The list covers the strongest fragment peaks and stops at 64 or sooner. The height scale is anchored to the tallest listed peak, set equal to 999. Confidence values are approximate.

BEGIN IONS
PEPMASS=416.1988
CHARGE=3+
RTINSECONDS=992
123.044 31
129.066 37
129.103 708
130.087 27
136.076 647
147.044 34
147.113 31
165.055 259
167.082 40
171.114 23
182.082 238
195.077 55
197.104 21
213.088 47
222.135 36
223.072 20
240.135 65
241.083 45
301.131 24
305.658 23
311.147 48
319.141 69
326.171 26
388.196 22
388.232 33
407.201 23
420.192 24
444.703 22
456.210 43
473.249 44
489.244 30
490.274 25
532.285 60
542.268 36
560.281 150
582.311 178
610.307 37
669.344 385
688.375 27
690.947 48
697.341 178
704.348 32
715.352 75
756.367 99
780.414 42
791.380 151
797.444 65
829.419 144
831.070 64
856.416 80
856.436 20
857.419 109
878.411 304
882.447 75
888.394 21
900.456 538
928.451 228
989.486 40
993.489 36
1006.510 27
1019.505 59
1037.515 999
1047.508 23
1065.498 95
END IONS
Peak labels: 136.08: imm Y, 900.46: a9, 878.41: y8, 182.08: y1, 928.45: b9, 791.38: y7, 829.42: a8, 857.42: b8, 756.37: b7, 319.14: y2, 213.09: a2, 241.08: b2, 456.21: b4, 989.49: y9-NH3, 704.35: y6, 1006.51: y9, 301.13: y2-H2O, 1047.51: b10-H2O, 388.20: int(SSGR), 223.07: b2-H2O
Rank 1: (pyro)-QEKSSGRTAHY (high, 99%)
Calculated monoisotopic mass: 1245.5738 Da
Share of listed intensity explained: 39%
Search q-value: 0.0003
Taxon: Homo sapiens
Measured neutral mass: 1245.575 Da

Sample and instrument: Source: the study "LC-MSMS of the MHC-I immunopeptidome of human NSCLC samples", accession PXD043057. Source organism: Homo sapiens. The workflow contained no protease digestion step. Measurements were performed with orbitrap as the instrument.